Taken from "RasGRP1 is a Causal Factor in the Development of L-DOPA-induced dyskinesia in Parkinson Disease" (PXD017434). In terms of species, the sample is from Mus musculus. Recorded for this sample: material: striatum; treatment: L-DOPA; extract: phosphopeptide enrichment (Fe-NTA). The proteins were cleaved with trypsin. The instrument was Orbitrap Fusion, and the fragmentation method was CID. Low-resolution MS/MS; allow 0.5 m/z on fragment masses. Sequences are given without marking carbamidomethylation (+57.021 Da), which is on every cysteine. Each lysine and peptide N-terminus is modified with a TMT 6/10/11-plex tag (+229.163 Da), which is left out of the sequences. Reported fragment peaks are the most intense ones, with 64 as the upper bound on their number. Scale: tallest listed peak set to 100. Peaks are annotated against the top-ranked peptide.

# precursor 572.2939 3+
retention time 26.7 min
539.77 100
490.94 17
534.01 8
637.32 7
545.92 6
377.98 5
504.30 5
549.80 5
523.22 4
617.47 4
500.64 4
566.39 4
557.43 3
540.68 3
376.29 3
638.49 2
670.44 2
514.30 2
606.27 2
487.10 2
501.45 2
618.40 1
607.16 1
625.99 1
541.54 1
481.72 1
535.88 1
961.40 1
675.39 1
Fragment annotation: 376.29 y1 | 377.98 y4++ | 490.94 y6++ | 500.64 b8-H3PO4++ | 504.30 y2 | 539.77 prec-H3PO4+++ | 549.80 b8++ | 557.43 b9-H3PO4++ | 617.47 y3 | 618.40 y3 isotope | 637.32 b5-H3PO4 | 638.49 b5-H3PO4 isotope | 961.40 b7
Proposed sequence: HSGGS[+79.9663]PEHLQK
How sure: medium
Next best: HS[+79.9663]GGSPEHLQK (very low)
Localization is not certain.